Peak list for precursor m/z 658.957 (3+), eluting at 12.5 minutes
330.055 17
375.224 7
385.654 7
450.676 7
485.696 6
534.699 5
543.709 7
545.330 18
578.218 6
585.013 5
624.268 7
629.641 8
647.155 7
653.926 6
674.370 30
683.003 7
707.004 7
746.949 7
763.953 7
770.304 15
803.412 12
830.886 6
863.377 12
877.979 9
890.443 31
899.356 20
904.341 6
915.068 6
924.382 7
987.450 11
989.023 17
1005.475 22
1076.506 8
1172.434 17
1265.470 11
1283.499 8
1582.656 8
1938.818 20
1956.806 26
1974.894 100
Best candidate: SYKM(+15.99)EDEADSEEGLDLK
Conf.: confident, 99%
Chemical formula: C81H127N19O36S; Intensity explained: 40%; Bond coverage: 8 of 16; Residues whose order the peaks leave open: S1-D6, G13-L14, D15-K17
Fragment assignments: y3+ = 375.224, b6++ = 385.654, b8++ = 485.696, b9-NH3++ = 534.699, y5+ = 545.330, b10-NH3++ = 578.218, y6+ = 674.370, b6+ = 770.304, y7+ = 803.412, y8+ = 890.443, b7+ = 899.356, y9-H2O+ = 987.450, y9+ = 1005.475, y10+ = 1076.506, b10+ = 1172.434

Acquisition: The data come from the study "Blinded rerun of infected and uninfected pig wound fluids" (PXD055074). The sample under study is from Sus scrofa domesticus. Sample conditions: material: wound fluid from dressing; time: 24 hours post infection (day 1); extract: endogenous peptides (30 kDa filtrate). Proteins were subjected to digestion with trypsin. Tandem mass spectra were obtained on timsTOF HT.